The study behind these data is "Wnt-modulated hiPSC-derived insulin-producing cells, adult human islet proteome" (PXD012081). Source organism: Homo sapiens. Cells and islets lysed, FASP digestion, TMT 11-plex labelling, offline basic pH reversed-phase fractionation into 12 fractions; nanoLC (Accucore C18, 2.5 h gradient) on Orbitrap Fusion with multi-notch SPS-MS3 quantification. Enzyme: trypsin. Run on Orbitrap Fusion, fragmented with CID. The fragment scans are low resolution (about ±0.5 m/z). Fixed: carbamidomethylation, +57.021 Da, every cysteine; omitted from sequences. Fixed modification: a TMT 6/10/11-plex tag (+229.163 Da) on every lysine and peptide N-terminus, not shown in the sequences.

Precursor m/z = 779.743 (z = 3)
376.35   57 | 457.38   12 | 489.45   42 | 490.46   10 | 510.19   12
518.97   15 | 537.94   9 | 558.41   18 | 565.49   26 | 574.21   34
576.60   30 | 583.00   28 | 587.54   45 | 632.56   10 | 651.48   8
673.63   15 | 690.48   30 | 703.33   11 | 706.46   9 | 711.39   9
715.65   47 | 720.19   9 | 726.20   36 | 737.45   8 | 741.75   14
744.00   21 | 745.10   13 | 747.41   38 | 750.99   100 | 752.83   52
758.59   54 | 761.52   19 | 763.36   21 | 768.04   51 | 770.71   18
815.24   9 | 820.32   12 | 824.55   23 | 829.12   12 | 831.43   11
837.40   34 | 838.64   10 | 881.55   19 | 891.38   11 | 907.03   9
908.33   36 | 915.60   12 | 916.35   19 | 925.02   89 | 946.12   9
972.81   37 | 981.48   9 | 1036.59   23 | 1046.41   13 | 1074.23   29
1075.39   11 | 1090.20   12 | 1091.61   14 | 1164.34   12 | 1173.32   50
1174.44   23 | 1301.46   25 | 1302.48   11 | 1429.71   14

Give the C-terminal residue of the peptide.
K, that is, lysine.

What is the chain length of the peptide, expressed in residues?
Residues: 17.

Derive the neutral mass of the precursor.
Multiplying (m/z − 1.00728) by 3 gives a neutral mass of 2336.207 Da.

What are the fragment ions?
376.35 → y1
457.38 → b2
489.45 → y2
490.46 → y2 M+1
518.97 → y7++
537.94 → b8++
558.41 → b3
576.60 → y3
583.00 → y8++
587.54 → b9++
632.56 → y9++
651.48 → b10++
690.48 → y4
706.46 → b11-H2O++
715.65 → b11++
750.99 → b12++
820.32 → y5-NH3
824.55 → b13++
831.43 → b6
837.40 → y5
881.55 → b14++ or y14-H2O++
891.38 → y6-NH3
908.33 → y6
925.02 → b15++
981.48 → b16++
1036.59 → y7
1301.46 → b10
1302.48 → b10 M+1
1429.71 → b11

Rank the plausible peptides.
NITGTDDQVQQAM(ox)NSLK [almost certain, 99%]

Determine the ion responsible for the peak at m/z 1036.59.
For m/z 1036.59, the assignment is y7: the last 7 residues (QAMNSLK), charge 1+.

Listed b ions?
b2, b3, b6, b8, b9, b10, b11, b12, b13, b15 and b16.

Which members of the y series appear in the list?
y1, y2, y3, y4, y5, y6, y7, y8 and y9.